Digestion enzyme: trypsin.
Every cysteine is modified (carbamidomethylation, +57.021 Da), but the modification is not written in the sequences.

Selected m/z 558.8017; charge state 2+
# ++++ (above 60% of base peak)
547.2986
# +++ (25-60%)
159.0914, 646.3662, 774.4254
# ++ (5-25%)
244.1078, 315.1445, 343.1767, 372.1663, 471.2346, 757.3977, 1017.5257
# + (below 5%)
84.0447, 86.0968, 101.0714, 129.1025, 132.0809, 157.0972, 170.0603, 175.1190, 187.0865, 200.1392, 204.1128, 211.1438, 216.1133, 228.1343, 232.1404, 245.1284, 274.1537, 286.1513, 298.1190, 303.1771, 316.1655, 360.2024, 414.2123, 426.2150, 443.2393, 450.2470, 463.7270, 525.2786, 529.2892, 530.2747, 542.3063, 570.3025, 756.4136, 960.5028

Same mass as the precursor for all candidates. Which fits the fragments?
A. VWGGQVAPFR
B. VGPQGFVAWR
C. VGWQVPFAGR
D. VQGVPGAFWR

Choose C, VGWQVPFAGR.

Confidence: very strong
Assignments:
ion	m/z
y1	175.1190
y2	232.1404
y3	303.1771
y4	450.2470
y5	547.2986
y5^2	274.1537
y6	646.3662
y7	774.4254
y8	960.5028
y9	1017.5257
b2	157.0972
b3	343.1767
b4	471.2346
b5	570.3025
y3-NH3	286.1513
y5-NH3	530.2747
y7-NH3	757.3977
a2	129.1025
a4	443.2393
a5	542.3063
QV-CO internal	200.1392
GW-CO internal	216.1133
QV internal	228.1343
GW internal	244.1078
PF internal	245.1284
WQ internal	315.1445
PFA internal	316.1655
GWQ internal	372.1663
WQV internal	414.2123
imm(Q-NH3)	84.0447
imm(Q)	101.0714
imm(W)	159.0914